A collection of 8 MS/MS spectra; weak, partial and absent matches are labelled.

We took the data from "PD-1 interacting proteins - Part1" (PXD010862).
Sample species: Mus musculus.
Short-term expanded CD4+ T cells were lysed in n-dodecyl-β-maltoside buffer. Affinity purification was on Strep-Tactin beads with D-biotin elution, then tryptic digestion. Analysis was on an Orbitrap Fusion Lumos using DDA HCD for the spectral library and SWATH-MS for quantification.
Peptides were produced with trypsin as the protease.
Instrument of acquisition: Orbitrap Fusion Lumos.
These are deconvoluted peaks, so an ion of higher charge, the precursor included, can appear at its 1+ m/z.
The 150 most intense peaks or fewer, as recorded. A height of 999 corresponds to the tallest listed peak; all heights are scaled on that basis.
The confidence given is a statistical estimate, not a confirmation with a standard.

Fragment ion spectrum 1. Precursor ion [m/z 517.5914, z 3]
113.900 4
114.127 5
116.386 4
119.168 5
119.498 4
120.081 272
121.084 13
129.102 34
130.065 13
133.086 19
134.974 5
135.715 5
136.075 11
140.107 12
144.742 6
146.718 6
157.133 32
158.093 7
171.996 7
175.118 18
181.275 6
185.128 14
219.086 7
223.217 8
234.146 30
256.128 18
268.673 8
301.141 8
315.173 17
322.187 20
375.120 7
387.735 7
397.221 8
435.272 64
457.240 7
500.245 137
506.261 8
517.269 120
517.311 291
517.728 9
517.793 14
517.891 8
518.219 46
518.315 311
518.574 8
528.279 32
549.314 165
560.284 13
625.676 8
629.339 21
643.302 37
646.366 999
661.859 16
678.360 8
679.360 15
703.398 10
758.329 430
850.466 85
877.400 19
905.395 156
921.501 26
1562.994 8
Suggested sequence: KVN(deam)NADDFPNLFR
Confidence in the match: weak, 50%
Could also be: KVNN(deam)ADDFPNLFR (weak, 45%)
These differ only in where the modification sits.
Labelled peaks, assuming the first: 120.081 immonium F, 121.084 immonium F iso1, 158.093 y1-NH3, 175.118 y1, 256.128 b5-NH3 2+, 315.173 y5-NH3 2+, 322.187 y2, 397.221 y6 2+, 435.272 y3, 457.240 b4, 528.279 b5, 549.314 y4, 629.339 y5-NH3, 643.302 b6, 646.366 y5, 758.329 b7, 877.400 a8, 905.395 b8

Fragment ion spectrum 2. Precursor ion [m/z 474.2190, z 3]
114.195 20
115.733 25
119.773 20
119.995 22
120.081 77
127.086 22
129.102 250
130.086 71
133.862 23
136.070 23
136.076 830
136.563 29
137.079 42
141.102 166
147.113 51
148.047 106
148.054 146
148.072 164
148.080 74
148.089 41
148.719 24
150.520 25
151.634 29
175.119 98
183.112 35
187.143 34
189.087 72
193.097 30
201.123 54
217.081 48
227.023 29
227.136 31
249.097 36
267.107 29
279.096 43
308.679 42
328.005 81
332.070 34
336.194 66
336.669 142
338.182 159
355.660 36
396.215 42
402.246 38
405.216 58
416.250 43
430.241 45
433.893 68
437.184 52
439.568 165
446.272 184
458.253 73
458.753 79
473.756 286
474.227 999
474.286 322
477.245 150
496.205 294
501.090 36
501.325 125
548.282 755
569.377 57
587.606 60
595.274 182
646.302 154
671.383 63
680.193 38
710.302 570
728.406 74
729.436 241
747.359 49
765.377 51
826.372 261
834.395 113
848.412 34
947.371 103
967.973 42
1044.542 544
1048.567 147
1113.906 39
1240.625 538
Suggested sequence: KAYGGAYDVM(ox)S(fo)SK
Confidence in the match: weak, 45%
Could also be: KAYGGAYDVM(ox)SS(fo)K (weak, 45%)
These differ only in where the modification sits.
Labelled peaks, assuming the first: 129.102 y1-H2O, 130.086 y1-NH3, 136.076 immonium Y, 137.079 immonium Y iso1, 147.113 y1, 183.112 b2-NH3, 437.184 y7 2+, 477.245 b5, 496.205 y4, 548.282 b6, 595.274 y5, 646.302 y6-CH4SO, 710.302 y6, 826.372 b8

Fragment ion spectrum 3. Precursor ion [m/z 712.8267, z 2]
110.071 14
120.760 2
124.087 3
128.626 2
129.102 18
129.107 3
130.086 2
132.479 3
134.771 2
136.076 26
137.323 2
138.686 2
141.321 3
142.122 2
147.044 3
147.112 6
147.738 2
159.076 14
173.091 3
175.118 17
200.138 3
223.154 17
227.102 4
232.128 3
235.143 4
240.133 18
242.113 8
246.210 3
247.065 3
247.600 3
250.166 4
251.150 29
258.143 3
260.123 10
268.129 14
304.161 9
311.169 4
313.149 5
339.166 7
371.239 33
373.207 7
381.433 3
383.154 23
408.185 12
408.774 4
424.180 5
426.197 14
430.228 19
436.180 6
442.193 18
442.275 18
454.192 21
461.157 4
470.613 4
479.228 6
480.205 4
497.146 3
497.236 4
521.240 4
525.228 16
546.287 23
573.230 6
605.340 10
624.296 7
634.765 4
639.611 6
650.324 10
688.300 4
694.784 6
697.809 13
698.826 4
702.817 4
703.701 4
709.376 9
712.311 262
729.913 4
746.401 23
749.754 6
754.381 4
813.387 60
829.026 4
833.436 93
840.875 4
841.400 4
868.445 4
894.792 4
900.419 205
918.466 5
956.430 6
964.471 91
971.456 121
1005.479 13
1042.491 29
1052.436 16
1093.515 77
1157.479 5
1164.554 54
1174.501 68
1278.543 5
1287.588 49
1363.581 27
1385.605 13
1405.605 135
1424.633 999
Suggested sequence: HLW(diox)DYTFGPEK
Confidence in the match: very weak, 35%
Labelled peaks: 110.071 immonium H, 129.102 y1-H2O, 130.086 y1-NH3, 136.076 immonium Y, 147.112 y1, 223.154 a2, 251.150 b2, 258.143 y2-H2O, 373.207 y3, 430.228 y4, 841.400 y7, 956.430 y8, 1052.436 b8, 1157.479 y9-NH3, 1174.501 y9, 1278.543 b10, 1287.588 y10

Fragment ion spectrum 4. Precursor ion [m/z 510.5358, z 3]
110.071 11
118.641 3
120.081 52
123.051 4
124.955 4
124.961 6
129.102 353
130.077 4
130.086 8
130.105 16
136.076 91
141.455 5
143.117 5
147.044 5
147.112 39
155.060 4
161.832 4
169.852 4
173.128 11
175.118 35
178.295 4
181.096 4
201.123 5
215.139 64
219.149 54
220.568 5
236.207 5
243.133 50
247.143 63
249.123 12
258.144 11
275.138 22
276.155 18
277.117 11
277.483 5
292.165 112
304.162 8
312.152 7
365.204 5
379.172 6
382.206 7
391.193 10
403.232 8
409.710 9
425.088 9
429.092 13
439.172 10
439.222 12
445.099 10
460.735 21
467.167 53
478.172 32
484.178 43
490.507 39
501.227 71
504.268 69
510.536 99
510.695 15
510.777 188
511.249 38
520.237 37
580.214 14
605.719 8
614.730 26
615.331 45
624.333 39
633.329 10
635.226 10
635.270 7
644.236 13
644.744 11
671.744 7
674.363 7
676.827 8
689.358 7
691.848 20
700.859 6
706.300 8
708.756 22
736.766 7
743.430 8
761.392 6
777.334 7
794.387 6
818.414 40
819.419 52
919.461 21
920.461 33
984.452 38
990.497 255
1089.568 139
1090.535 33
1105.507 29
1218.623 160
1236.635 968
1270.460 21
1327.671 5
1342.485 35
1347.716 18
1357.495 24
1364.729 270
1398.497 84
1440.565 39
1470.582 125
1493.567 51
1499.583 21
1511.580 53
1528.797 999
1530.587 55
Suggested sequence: LEEAEKAADESER, carrying an iron(III) ion in place of three protons (+52.911 Da) at an undetermined site
Confidence in the match: weak, 40%
Labelled peaks: 175.118 y1, 215.139 a2, 243.133 b2, 304.162 y2, 391.193 y3, 425.088 b3, 510.536 prec 3+, 520.237 y4, 635.226 y11-H2O 2+, 644.236 y11 2+, 706.300 y6, 708.756 y12 2+, 777.334 y7, 1105.507 y10, 1398.497 y12-H2O

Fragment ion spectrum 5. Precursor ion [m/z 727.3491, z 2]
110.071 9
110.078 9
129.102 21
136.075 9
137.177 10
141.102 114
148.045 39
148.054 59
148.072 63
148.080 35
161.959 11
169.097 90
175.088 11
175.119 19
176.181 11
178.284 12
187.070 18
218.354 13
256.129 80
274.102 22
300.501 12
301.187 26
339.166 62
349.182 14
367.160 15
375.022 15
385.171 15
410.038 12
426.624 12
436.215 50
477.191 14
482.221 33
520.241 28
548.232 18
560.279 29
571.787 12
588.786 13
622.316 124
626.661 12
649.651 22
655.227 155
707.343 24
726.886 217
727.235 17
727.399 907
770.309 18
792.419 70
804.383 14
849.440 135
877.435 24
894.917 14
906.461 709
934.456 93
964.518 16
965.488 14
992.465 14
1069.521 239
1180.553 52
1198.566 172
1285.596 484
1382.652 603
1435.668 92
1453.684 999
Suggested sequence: APST(fo)YGGGLSVSSSR
Confidence in the match: strong, 90%
Labelled peaks: 136.075 immonium Y, 141.102 a2, 169.097 b2, 175.119 y1, 256.129 b3, 349.182 y3, 367.160 b4-H2O, 385.171 b4, 436.215 y4, 520.241 a5, 548.232 b5, 622.316 y6, 792.419 y8, 849.440 y9, 906.461 y10, 1069.521 y11, 1180.553 y12-H2O, 1198.566 y12, 1285.596 y13, 1382.652 y14, 1453.684 prec

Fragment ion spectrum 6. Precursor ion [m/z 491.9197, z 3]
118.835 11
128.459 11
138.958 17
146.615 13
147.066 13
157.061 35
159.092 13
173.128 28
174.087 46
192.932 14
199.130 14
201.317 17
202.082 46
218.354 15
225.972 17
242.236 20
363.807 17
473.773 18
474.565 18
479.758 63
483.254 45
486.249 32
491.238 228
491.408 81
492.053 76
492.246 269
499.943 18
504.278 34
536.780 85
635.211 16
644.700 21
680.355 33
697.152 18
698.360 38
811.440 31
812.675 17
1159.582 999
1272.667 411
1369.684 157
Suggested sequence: NSISNFLH(cam)SLER
Confidence in the match: moderate, 75%
Labelled peaks: 174.087 a2, 202.082 b2, 479.758 y7 2+, 504.278 y4, 536.780 y8 2+, 680.355 y11 2+, 698.360 y5, 811.440 y6, 1159.582 y9, 1272.667 y10

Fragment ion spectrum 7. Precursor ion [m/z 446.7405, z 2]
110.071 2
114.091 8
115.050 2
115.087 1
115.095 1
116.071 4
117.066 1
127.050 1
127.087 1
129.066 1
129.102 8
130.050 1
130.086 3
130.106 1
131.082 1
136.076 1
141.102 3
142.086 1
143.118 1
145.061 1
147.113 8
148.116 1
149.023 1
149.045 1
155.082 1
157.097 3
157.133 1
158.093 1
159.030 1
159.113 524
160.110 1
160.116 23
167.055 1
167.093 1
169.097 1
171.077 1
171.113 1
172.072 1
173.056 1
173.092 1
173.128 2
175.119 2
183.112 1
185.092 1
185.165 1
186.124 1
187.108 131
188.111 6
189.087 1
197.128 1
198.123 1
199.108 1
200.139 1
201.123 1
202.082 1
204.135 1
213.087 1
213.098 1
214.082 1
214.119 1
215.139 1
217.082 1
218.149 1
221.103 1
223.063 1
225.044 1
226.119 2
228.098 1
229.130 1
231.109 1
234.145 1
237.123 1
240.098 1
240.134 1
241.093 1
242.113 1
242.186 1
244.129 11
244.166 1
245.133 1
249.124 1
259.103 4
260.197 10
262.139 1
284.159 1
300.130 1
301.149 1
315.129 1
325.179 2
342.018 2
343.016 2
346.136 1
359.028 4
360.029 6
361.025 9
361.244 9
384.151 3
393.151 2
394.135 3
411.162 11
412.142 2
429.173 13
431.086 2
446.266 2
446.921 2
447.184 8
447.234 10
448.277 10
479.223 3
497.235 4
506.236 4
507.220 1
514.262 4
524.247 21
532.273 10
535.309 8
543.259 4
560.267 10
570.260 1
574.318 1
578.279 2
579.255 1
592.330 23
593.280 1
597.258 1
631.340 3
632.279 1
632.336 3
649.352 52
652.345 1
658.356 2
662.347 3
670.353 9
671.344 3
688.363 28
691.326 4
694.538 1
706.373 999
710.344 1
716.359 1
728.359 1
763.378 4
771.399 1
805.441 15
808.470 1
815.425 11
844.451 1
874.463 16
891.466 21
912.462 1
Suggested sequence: SVGGGSSTIK
Confidence in the match: strong, 90%
Labelled peaks: 115.050 GG internal, 117.066 GS-CO internal, 127.050 GS-H2O internal, 129.102 y1-H2O, 130.086 y1-NH3, 130.106 y1-H2O iso1, 145.061 GS internal, 147.113 y1, 148.116 y1 iso1, 157.097 VG internal, 159.113 a2, 160.116 a2 iso1, 169.097 b2-H2O, 171.077 ST-H2O internal, 172.072 GGG internal, 187.108 b2, 188.111 b2 iso1, 189.087 ST internal, 197.128 TI-H2O internal, 202.082 GGS internal, 214.119 VGG internal, 215.139 TI internal, 226.119 b3-H2O, 242.186 y2-H2O, 244.129 b3, 245.133 b3 iso1, 259.103 GGGS internal, 260.197 y2, 301.149 b4, 325.179 y7 2+, 361.244 y3, 535.309 y5, 574.318 y6-H2O, 592.330 y6, 631.340 y7-H2O, 649.352 y7, 688.363 y8-H2O, 706.373 y8, 728.359 b9-H2O, 805.441 y9

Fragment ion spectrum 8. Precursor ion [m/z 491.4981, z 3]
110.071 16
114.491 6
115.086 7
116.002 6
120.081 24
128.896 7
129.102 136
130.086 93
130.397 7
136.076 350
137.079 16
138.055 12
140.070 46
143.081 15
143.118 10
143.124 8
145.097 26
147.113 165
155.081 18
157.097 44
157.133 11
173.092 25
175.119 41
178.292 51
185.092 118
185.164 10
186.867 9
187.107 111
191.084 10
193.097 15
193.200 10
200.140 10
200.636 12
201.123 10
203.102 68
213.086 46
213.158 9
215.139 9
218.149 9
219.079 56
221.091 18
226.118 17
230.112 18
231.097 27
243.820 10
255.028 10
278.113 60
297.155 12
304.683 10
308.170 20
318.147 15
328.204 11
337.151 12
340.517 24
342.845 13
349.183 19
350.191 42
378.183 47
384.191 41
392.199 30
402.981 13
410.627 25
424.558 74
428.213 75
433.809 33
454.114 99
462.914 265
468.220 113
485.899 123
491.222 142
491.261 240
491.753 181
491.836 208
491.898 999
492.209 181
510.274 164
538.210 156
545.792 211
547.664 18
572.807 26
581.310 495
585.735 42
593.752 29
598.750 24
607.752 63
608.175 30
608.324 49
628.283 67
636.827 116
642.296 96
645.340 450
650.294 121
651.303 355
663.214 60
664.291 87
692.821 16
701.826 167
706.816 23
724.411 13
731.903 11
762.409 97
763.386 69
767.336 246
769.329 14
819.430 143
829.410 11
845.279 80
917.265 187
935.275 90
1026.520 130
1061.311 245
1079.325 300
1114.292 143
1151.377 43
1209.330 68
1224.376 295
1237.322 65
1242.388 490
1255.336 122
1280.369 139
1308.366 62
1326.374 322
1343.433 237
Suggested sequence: ETYGEMADC(cam)C(cam)AK and a calcium ion in place of two protons (+37.947 Da), position not fixed by the fragments
Confidence in the match: strong, 90%
Labelled peaks: 129.102 y1-H2O, 130.086 y1-NH3, 136.076 immonium Y, 137.079 immonium Y iso1, 147.113 y1, 200.140 y2-H2O, 201.123 y2-NH3, 203.102 a2, 213.086 b2-H2O, 218.149 y2, 231.097 b2, 378.183 y3, 538.210 y4, 663.214 y11-H2O 2+, 917.265 b8-H2O, 935.275 b8, 1061.311 y9-H2O, 1079.325 y9, 1224.376 y10-H2O, 1237.322 b10-H2O, 1242.388 y10, 1255.336 b10, 1308.366 b11-H2O, 1326.374 b11, 1343.433 y11